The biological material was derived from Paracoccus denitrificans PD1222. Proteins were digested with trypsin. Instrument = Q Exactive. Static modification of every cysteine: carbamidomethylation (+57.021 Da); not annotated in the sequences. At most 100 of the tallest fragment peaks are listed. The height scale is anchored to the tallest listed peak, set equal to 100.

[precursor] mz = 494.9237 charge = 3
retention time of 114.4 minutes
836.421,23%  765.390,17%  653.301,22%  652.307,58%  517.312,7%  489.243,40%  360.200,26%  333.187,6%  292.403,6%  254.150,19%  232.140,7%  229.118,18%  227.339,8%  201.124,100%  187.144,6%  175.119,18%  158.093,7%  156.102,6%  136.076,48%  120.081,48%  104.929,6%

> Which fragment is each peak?
120.08 → immonium F
136.08 → immonium Y
158.09 → y(1)-17
175.12 → y(1)
201.12 → a(2)
229.12 → b(2)
232.14 → y(2)
360.20 → y(3)
489.24 → y(4)
652.31 → y(5)
765.39 → y(6)
836.42 → y(7)

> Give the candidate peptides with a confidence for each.
1. DIASLFALYEQGR (almost certain, 99%)